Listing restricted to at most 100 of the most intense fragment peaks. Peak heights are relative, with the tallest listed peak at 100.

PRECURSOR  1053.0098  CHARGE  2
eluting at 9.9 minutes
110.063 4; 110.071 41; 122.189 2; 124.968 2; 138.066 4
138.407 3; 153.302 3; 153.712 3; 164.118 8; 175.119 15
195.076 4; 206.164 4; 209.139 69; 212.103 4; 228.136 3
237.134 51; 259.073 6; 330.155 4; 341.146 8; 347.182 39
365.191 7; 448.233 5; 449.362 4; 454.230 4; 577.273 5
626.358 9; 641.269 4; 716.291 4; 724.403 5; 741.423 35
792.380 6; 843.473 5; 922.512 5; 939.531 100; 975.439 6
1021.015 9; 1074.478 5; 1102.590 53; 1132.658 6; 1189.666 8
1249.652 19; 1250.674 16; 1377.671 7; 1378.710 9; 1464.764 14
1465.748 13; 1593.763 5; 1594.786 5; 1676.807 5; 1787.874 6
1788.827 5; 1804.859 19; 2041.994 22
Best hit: HVQM(+15.99)ESQFYPTPNEIIR, 99%
Error: +0.1 ppm
Bond coverage: 9 of 16
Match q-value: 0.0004
Interpreted peaks: 110.07 (imm H), 175.12 (y1+), 209.14 (a2+), 212.10 (int PN), 237.13 (b2+), 341.15 (int PNE), 347.18 (b3-H2O+), 365.19 (b3+), 448.23 (b4-CH4SO+), 454.23 (int PNEI), 577.27 (b5-CH4SO+), 626.36 (y5-H2O+), 641.27 (b5+), 724.40 (y6-NH3+), 741.42 (y6+), 922.51 (y8-NH3+), 939.53 (y8+), 1102.59 (y9+), 1249.65 (y10+), 1464.76 (y12+), 1593.76 (y13+)

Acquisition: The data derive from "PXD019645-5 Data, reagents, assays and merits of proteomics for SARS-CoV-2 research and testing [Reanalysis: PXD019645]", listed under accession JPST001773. Digestion enzyme: trypsin. Note that the instrument was Orbitrap Fusion Lumos.